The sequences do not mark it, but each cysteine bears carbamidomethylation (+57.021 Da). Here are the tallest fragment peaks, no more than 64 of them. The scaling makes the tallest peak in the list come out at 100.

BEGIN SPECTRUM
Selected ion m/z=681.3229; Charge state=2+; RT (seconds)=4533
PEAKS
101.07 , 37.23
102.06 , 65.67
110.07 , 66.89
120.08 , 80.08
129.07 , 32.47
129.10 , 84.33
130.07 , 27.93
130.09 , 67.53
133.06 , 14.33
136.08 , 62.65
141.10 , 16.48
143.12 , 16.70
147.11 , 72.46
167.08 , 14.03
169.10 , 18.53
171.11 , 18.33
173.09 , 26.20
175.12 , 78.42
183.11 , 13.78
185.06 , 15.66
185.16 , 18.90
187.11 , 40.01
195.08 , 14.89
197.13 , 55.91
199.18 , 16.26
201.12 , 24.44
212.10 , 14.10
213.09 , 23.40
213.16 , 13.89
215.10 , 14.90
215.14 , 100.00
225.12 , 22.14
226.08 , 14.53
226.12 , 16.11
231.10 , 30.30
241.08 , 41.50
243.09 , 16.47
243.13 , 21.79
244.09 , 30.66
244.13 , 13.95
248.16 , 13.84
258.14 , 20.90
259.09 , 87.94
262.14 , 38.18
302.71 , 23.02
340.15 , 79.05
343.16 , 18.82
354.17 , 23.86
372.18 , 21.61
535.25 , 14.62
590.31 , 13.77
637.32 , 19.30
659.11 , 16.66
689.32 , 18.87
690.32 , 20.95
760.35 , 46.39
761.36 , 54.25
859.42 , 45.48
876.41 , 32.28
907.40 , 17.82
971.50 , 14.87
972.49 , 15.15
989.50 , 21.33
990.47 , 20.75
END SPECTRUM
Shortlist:
  EIENSNNWLDK | very high
Mods: none
Formula: C58H88N16O22
Calculated monoisotopic mass: 1360.6259 Da
Precursor error: +3.9 ppm
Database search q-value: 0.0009
Explained peaks:
a1+	102.06
y1-H2O+	129.10
y1-NH3+	130.09
y1+	147.11
a2+	215.14
b2-H2O+	225.12
b2+	243.13
y2-H2O+	244.13
y2+	262.14
b3-H2O+	354.17
b3+	372.18
y7+	876.41
y8+	990.47

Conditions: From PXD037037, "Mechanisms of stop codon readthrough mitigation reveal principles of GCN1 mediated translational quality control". Species in the dataset: Caenorhabditis elegans and Homo sapiens. The digesting enzyme was trypsin. Run on Q Exactive HF, fragmented with HCD.